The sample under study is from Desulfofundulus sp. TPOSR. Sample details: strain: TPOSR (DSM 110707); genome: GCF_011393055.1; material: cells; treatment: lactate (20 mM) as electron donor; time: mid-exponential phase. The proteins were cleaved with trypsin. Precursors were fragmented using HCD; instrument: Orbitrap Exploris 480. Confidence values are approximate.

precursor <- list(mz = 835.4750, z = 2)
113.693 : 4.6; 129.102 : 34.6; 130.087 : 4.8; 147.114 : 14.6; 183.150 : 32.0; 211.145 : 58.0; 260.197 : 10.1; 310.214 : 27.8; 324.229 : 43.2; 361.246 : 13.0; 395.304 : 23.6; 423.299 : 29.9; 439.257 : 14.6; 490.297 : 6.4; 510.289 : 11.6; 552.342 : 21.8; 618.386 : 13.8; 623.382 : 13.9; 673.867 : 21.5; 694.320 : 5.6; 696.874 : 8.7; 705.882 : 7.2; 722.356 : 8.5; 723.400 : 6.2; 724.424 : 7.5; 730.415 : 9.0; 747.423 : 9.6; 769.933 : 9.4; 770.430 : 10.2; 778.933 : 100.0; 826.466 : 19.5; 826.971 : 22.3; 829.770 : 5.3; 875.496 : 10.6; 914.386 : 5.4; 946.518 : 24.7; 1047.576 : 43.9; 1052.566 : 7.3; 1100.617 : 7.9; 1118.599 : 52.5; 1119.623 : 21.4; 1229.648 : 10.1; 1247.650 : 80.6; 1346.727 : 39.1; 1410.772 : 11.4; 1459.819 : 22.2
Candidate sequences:
1) LPLVEATAQEKETIK, 99%
PTMs: none
Precursor error: +3.4 ppm
Explained intensity: 93%
Bonds covered: 14 of 14
Source protein: 4-hydroxy-tetrahydrodipicolinate synthase (dapA, A0A1M6B6J5)
Precursor neutral mass: 1668.935 Da
Order not shown by the fragments: none
Explained peaks: 129.102 -> y1-H2O, 130.087 -> y1-NH3, 147.114 -> y1, 183.150 -> a2, 211.145 -> b2, 260.197 -> y2, 310.214 -> internal PLV, 324.229 -> b3, 361.246 -> y3, 395.304 -> a4, 423.299 -> b4, 439.257 -> internal PLVE, 490.297 -> y4, 552.342 -> b5, 618.386 -> y5, 623.382 -> b6, 673.867 -> y12++, 696.874 -> b13-H2O++, 705.882 -> b13++, 724.424 -> b7, 730.415 -> y13++, 747.423 -> y6, 769.933 -> y14-H2O++, 770.430 -> y14-NH3++, 778.933 -> y14++, 826.466 -> precursor-H2O++, 826.971 -> precursor-NH3++, 875.496 -> y7, 946.518 -> y8, 1047.576 -> y9, 1052.566 -> b10, 1100.617 -> y10-H2O, 1118.599 -> y10, 1229.648 -> y11-H2O, 1247.650 -> y11, 1346.727 -> y12, 1410.772 -> b13, 1459.819 -> y13